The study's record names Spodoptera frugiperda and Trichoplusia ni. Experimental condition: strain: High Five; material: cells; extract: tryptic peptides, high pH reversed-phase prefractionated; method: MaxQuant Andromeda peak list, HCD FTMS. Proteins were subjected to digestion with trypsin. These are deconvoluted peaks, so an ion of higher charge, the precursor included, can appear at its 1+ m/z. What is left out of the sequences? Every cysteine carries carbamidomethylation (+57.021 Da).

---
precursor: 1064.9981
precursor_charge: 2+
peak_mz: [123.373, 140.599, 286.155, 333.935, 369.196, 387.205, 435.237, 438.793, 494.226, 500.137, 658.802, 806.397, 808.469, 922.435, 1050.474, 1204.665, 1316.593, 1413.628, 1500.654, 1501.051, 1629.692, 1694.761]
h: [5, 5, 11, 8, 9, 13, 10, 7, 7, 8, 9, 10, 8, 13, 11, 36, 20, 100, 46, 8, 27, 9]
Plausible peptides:
* VWTIESPHEEDEIEYPR	low
* VWTLESPHEEEEVEYPR	low
More than one sequence is compatible with the scan.
Precursor neutral mass: 2127.982 Da
Fragment annotation, taking the likeliest candidate:
- 1413.628: y11
- 1500.654: y12
- 1629.692: y13
- 1316.593: y10
- 387.205: b3
- 922.435: y15++
- 1050.474: y8
- 286.155: b2
- 435.237: y3
- 806.397: y6
- 658.802: y10++
- 369.196: b3-H2O
- 1694.761: b14